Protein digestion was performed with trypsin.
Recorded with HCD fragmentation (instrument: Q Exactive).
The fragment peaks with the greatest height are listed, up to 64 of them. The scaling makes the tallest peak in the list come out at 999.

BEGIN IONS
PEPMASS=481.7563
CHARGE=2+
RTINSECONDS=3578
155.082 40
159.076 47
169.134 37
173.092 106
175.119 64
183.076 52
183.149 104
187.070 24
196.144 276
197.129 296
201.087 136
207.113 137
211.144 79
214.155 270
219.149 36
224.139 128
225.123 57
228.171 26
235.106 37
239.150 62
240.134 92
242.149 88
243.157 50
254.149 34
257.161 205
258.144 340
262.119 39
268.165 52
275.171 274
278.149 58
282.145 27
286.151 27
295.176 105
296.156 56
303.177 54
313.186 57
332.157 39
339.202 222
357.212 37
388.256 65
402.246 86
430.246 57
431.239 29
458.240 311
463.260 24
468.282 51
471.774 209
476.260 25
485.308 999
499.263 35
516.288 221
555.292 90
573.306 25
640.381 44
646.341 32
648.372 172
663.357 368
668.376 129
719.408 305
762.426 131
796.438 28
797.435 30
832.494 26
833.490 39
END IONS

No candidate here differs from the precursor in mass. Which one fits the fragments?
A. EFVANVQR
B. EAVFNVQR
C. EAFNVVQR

B, namely EAVFNVQR. Match counts for b and y ions: 4 for A, 7 for B and 5 for C.

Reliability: 99%
Assigned peaks: 175.119 (y1); 303.177 (y2); 402.246 (y3); 516.288 (y4); 663.357 (y5); 762.426 (y6); 201.087 (b2); 286.151 (y2-NH3); 499.263 (y4-NH3); 183.076 (b2-H2O); 282.145 (b3-H2O); 173.092 (a2)
Probable co-eluting peptide: QLAYPIQK, 2+, precursor 480.78. Ions: 242.149 (b2); 275.171 (y2); 313.186 (b3); 388.256 (y3); 485.308 (y4); 573.306 (b5); 648.372 (y5); 719.408 (y6); 832.494 (y7)